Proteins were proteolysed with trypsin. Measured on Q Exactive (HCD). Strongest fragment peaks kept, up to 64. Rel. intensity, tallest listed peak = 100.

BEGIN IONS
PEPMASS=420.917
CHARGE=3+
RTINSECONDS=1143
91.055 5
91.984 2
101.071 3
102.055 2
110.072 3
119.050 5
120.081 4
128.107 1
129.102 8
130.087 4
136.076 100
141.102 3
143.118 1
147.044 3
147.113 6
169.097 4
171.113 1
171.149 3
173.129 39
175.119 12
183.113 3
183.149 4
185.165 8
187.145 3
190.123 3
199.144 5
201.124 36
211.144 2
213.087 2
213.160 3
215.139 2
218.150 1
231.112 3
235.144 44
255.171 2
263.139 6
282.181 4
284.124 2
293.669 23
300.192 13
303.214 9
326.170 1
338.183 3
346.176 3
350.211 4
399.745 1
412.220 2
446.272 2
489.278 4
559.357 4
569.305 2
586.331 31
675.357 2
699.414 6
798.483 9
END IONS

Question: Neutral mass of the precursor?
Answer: 1259.729 Da; that is (m/z − 1.00728) times 3.

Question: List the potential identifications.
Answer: YVTVVLPGEKR
Confidence: secure, 99%

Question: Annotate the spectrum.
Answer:
imm. Y: 136.076
a2: 235.144
int. VT-CO: 173.129
int. VT: 201.124
y5: 586.331
y5++: 293.669
int. VTV: 300.192
y1: 175.119
y2: 303.214
y7: 798.483
int. VL-CO: 185.165
b2: 263.139
y6: 699.414
int. VV: 199.144
y4: 489.278
y6++: 350.211
int. LP-CO: 183.149
int. VTV-H2O: 282.181
int. VL: 213.160
int. VV-CO: 171.149
b3-H2O: 346.176
int. VT-H2O: 183.113
int. PGE: 284.124
int. LP: 211.144
imm. E: 102.055
y5-NH3: 569.305
int. PGEK: 412.220
y7++: 399.745